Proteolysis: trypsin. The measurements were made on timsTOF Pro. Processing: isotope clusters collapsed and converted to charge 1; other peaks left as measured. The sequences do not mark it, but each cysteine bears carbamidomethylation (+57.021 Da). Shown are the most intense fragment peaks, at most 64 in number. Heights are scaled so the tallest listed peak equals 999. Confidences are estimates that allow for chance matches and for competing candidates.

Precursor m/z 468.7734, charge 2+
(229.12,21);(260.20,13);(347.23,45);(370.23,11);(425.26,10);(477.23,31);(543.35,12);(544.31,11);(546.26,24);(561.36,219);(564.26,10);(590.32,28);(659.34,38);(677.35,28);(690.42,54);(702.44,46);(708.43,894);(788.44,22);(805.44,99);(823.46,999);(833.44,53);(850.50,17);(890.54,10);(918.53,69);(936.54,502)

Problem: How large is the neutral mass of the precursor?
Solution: Subtract 1.00728 from the m/z and multiply the result by 2: 935.532 Da.

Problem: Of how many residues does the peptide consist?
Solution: 7 residues in total.

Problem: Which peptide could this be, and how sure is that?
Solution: LDFK[hydroxyisobutyryl]SLK, highly likely

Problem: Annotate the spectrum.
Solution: 260.20 is y2 | 347.23 is y3 | 561.36 is y4 | 708.43 is y5 | 823.46 is y6 | 229.12 is b2 | 590.32 is b4 | 677.35 is b5 | 543.35 is y4-H2O | 690.42 is y5-H2O | 805.44 is y6-H2O | 659.34 is b5-H2O | 936.54 is prec | 477.23 is internal DFK[hydroxyisobutyryl]

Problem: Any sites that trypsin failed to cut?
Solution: Count: 0.

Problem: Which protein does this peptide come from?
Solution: Protein FAM151A (Fam151a, Q8QZW3), residues 146 to 152 (shared; other genes: 1).

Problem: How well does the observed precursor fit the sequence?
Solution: The theoretical value, m/z 468.7737, yields a relative error of -0.6 ppm.

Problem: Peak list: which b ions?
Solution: b2, b4 and b5.